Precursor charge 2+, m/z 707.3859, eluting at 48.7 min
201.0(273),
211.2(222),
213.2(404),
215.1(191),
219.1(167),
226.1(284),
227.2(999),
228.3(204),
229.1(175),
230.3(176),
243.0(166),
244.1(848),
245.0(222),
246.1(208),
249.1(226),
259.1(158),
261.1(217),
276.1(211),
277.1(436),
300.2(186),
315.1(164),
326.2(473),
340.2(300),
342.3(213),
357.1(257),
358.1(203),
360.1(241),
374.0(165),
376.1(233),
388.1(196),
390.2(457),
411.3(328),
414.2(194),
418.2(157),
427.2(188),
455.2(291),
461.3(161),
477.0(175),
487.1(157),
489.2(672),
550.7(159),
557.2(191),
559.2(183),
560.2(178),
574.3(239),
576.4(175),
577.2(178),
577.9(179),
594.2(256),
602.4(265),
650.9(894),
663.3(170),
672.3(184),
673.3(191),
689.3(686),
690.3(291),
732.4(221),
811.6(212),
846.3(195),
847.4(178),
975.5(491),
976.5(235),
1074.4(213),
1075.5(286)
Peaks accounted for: y11^2+ (650.9) | y2 (244.1) | y8 (975.5) | b3 (340.2) | y2-H2O (226.1) | y10^2+ (602.4) | y3 (357.1) | y8 M+1 (976.5) | b2 (211.2) | y9 (1074.4) | y7 (846.3)
Possible sequences:
1. IPEVEFVNELPK - very strong
Chemical formula: C66H104N14O20
Theoretical neutral mass: 1412.7551 Da
Error: +1.5 ppm
Share of listed intensity explained: 24%
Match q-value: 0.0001
Protein: Putative acyl--CoA ligase YdaB (ydaB, P96575)
Measured neutral mass: 1412.757 Da
Order not fixed by the main ion series: F6-E9, P11-K12

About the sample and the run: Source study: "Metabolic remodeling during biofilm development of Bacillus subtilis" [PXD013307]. Taxon: Bacillus subtilis subsp. subtilis NCIB 3610 = ATCC 6051 = DSM 10. The sample: strain: NCIB 3610; material: pellicle biofilm cells; time: 28 h. The proteins underwent trypsin digestion. Dissociation method: HCD. MS2 resolution: low (0.5 m/z tolerance).